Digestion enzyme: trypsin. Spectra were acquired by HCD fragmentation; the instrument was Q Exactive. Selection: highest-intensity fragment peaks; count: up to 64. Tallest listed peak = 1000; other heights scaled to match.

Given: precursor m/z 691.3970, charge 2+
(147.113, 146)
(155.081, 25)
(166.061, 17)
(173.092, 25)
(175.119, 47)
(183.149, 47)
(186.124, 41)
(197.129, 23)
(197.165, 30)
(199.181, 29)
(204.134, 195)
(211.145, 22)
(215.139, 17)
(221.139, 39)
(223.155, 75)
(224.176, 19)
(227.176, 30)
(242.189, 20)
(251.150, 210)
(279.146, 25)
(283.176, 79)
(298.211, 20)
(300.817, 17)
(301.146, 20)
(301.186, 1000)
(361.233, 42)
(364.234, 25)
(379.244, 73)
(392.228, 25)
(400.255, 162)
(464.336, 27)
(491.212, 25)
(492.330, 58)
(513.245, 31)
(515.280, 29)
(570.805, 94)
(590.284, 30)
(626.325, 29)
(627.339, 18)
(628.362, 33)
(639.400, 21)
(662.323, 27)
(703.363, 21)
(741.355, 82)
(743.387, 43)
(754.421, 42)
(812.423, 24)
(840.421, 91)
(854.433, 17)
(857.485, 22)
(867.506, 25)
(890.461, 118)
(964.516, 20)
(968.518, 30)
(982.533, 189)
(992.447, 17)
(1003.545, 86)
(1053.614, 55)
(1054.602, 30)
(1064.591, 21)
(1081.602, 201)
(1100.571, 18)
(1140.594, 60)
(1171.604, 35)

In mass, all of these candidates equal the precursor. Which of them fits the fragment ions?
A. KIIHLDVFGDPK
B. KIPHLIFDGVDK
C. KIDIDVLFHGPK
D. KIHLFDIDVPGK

Select D (KIHLFDIDVPGK).

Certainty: 99%
Annotation: 147.113 is y1, 155.081 is internal-PG, 186.124 is y2-H2O, 197.129 is internal-VP, 204.134 is y2, 223.155 is internal-IH-CO, 224.176 is b2-H2O, 242.189 is b2, 251.150 is internal-IH, 283.176 is y3-H2O, 301.186 is y3, 361.233 is b3-H2O, 364.234 is internal-IHL, 379.244 is b3, 400.255 is y4, 464.336 is a4, 491.212 is internal-FDID, 492.330 is b4, 513.245 is internal-HLFD, 515.280 is y5, 570.805 is y10++, 627.339 is y11++, 628.362 is y6, 639.400 is b5, 743.387 is y7, 754.421 is b6, 867.506 is b7, 890.461 is y8, 964.516 is b8-H2O, 982.533 is b8, 1003.545 is y9, 1053.614 is a9, 1081.602 is b9, 1140.594 is y10